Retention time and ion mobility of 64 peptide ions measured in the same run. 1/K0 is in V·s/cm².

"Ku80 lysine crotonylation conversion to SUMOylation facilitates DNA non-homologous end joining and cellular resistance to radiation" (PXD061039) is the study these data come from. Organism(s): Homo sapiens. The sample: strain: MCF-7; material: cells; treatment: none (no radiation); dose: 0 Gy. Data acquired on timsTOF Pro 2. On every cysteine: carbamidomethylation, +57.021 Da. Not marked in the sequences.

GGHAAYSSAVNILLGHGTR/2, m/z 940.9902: 35.4 min, 1/K0 1.211
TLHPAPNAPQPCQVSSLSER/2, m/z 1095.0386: 23.5 min, 1/K0 1.231
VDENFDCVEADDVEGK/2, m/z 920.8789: 31.0 min, 1/K0 1.093
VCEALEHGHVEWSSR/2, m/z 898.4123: 15.1 min, 1/K0 1.133
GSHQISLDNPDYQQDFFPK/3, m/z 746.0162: 46.2 min, 1/K0 0.911
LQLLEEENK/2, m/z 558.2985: 23.2 min, 1/K0 0.899
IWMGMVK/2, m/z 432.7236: 32.9 min, 1/K0 0.784
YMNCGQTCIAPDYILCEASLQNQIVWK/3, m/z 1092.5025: 79.2 min, 1/K0 1.095
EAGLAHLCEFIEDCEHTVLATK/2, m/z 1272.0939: 71.6 min, 1/K0 1.353
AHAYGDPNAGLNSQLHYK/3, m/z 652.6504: 15.3 min, 1/K0 0.958
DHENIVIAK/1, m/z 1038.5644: 8.6 min, 1/K0 1.136
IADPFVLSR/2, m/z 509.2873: 43.1 min, 1/K0 0.839
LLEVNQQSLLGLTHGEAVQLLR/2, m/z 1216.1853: 74.7 min, 1/K0 1.336
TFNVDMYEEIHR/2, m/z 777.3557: 37.4 min, 1/K0 1.074
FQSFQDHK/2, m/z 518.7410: 5.5 min, 1/K0 0.857
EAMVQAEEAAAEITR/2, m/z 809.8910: 41.9 min, 1/K0 1.050
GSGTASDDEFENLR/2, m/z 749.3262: 22.4 min, 1/K0 0.995
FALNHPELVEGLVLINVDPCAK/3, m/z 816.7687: 77.5 min, 1/K0 0.975
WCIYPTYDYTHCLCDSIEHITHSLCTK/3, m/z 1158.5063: 77.1 min, 1/K0 1.261
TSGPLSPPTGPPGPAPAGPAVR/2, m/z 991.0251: 36.6 min, 1/K0 1.183
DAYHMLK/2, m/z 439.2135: 9.3 min, 1/K0 0.803
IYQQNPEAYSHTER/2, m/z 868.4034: 8.2 min, 1/K0 1.095
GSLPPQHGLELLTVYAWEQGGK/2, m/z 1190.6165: 67.6 min, 1/K0 1.280
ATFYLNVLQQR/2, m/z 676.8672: 52.5 min, 1/K0 0.993
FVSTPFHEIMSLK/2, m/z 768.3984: 52.0 min, 1/K0 1.068
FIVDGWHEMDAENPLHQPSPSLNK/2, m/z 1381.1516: 53.5 min, 1/K0 1.352
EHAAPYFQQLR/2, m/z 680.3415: 19.6 min, 1/K0 0.962
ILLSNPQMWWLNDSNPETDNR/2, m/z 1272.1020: 75.2 min, 1/K0 1.310
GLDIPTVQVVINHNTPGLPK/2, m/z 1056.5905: 61.3 min, 1/K0 1.297
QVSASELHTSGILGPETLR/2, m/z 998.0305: 39.5 min, 1/K0 1.205
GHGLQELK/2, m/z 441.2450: 2.9 min, 1/K0 0.822
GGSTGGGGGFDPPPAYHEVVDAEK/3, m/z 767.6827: 33.5 min, 1/K0 0.985
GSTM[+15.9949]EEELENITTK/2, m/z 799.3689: 25.1 min, 1/K0 1.036
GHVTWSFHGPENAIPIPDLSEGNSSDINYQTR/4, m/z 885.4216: 61.1 min, 1/K0 0.895
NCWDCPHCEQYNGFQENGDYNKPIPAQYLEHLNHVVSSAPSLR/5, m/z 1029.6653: 59.3 min, 1/K0 1.106
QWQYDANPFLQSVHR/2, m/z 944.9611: 47.3 min, 1/K0 1.161
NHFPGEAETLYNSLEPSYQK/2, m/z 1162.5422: 46.3 min, 1/K0 1.263
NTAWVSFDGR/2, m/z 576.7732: 33.2 min, 1/K0 0.887
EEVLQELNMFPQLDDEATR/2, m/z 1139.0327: 77.1 min, 1/K0 1.239
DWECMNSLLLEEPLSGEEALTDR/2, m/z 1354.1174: 81.8 min, 1/K0 1.343
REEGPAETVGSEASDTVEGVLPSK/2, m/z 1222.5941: 43.3 min, 1/K0 1.288
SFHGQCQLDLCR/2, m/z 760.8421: 15.0 min, 1/K0 1.021
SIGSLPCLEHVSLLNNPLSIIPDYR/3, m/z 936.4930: 82.0 min, 1/K0 1.040
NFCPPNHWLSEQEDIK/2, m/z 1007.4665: 39.5 min, 1/K0 1.174
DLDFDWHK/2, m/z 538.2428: 33.2 min, 1/K0 0.861
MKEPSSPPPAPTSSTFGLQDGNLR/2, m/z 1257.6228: 36.4 min, 1/K0 1.297
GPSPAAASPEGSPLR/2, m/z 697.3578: 16.0 min, 1/K0 0.961
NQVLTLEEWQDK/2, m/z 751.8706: 42.6 min, 1/K0 1.016
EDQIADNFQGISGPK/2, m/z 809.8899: 35.5 min, 1/K0 1.067
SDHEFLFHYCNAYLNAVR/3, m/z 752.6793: 49.4 min, 1/K0 0.915
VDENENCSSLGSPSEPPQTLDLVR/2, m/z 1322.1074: 47.8 min, 1/K0 1.310
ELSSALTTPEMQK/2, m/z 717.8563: 28.2 min, 1/K0 1.012
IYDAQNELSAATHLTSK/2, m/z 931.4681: 36.1 min, 1/K0 1.154
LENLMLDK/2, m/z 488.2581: 26.4 min, 1/K0 0.833
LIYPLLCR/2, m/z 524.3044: 46.9 min, 1/K0 0.882
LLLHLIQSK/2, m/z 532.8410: 30.6 min, 1/K0 0.920
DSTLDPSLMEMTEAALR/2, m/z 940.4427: 77.9 min, 1/K0 1.133
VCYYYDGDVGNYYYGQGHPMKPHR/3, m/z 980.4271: 27.4 min, 1/K0 1.070
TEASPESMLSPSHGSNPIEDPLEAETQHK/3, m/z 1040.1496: 45.5 min, 1/K0 1.058
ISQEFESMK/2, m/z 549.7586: 14.9 min, 1/K0 0.869
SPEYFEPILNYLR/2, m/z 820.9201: 78.2 min, 1/K0 1.079
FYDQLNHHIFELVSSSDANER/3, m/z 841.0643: 52.3 min, 1/K0 0.989
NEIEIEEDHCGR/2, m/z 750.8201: 9.0 min, 1/K0 1.021
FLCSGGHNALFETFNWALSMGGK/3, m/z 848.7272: 80.6 min, 1/K0 0.966